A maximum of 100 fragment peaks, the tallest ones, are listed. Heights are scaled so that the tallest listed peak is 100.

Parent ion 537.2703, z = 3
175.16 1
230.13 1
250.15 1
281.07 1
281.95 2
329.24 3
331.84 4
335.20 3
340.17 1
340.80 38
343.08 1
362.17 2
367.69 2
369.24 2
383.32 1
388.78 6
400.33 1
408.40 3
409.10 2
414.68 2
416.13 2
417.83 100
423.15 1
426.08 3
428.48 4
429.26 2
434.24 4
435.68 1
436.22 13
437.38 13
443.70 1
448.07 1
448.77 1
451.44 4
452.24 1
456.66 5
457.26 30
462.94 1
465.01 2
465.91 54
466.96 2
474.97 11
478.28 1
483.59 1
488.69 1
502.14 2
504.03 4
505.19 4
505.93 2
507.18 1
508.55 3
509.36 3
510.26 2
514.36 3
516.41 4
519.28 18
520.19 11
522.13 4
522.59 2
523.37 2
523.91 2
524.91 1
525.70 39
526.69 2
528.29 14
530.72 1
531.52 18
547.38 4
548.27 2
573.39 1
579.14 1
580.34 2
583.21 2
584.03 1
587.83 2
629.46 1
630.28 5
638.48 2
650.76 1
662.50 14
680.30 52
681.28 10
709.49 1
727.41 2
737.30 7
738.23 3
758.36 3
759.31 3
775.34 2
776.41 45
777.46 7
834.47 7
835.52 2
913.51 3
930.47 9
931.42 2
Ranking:
1. [+304.2071]-ELDNPGPFTC[+57.0215]R, probability 99%
Calculated mass: 1608.7891 Da
Source protein: Alpha-1B-glycoprotein (A1bg, Q19LI2)
Organism: Mus musculus
Neutral mass: 1608.789 Da
Residues the ladder does not order: C10-R11
Interpreted peaks: 335.20 = y2 | 340.80 = y5²⁺ | 369.24 = y6²⁺ | 417.83 = y7²⁺ | 434.24 = b1 | 436.22 = y3 | 465.91 = b6²⁺ | 474.97 = y8²⁺ | 514.36 = b7²⁺ | 519.28 = a2 | 531.52 = precursor-H2O³⁺ | 547.38 = b2 | 587.83 = b8²⁺ | 662.50 = b3 | 680.30 = y5 | 681.28 = y5 M+1 | 737.30 = y6 | 738.23 = y6 M+1 | 758.36 = b4-H2O | 776.41 = b4 | 777.46 = b4 M+1 | 834.47 = y7 | 835.52 = y7 M+1 | 930.47 = b6

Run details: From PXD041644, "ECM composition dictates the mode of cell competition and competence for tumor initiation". The analysed material came from Mus musculus. Recorded for this sample: material: dermis. The protein sample was treated with trypsin for digestion. Data were collected with CID fragmentation on Orbitrap Fusion Lumos. Fragment tolerance: 0.5 m/z.